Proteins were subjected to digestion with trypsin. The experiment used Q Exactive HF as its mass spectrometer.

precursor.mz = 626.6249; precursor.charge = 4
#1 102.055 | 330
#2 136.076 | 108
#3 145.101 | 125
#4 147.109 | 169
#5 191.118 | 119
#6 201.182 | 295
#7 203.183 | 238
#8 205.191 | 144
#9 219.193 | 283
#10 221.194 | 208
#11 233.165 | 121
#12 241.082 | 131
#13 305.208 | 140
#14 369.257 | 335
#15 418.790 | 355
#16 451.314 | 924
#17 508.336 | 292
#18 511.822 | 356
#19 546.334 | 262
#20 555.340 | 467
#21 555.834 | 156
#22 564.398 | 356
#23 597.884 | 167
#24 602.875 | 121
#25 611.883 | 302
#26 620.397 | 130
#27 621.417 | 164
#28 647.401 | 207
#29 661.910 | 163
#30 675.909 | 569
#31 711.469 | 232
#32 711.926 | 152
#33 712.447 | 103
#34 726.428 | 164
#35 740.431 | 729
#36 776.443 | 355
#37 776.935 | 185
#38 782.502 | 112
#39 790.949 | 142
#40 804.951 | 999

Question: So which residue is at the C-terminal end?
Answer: Lysine [K].

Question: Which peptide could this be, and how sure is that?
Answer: (itraq8)-K(itraq8)VE(cam)SLQEEIAFLK(itraq8)
Certainty: fairly high
Not ruled out: none

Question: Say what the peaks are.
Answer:
  102.055 immonium E
  305.208 intact tag
  369.257 b1^2+
  418.790 b2^2+
  451.314 y1
  511.822 b3^2+
  546.334 b4-H2O^2+
  555.340 b4^2+
  564.398 y2
  602.875 b5-H2O^2+
  611.883 b5^2+
  675.909 b6^2+
  711.469 y3
  740.431 b7^2+
  782.502 y4
  804.951 b8^2+

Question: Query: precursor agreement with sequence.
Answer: Using the theoretical m/z of 626.6279, one obtains an error of -4.8 ppm.

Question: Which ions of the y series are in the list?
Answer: y1, y2, y3 and y4.

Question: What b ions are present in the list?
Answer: b1, b2, b3, b4, b5, b6, b7 and b8.

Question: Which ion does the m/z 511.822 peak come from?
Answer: Peak at m/z 511.822, assigned b3^2+: the first 3 residues (KVE), charge 2+.